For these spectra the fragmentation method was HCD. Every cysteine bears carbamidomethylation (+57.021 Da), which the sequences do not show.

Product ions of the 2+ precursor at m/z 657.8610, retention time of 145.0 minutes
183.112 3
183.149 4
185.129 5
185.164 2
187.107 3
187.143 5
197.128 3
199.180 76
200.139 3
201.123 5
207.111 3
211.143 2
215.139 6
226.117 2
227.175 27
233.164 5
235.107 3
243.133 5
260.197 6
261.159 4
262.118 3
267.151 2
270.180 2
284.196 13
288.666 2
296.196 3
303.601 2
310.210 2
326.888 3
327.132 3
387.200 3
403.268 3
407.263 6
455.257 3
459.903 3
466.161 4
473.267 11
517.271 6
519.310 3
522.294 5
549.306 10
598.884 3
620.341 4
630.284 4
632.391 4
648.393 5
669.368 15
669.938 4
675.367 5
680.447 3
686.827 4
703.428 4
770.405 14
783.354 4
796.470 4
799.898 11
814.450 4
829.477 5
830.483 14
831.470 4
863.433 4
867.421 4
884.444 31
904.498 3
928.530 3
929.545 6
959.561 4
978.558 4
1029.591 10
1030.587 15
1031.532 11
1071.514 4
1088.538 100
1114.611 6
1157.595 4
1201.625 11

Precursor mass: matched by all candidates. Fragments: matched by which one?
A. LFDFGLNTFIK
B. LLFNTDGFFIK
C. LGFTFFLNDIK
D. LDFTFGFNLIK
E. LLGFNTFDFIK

E = LLGFNTFDFIK. Ion matches (b and y): 4 for A, 5 for B, 2 for C, 2 for D and 11 for E.

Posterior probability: 99%
Matched peaks: a2 (199.180), b2 (227.175), int(FI-CO) (233.164), y2 (260.197), int(FI) (261.159), int(FN) (262.118), b3 (284.196), y3 (407.263), y4 (522.294), y5 (669.368), y6 (770.405), y7-NH3 (867.421), y7 (884.444), y8 (1031.532), y9-NH3 (1071.514), y9 (1088.538), y10 (1201.625)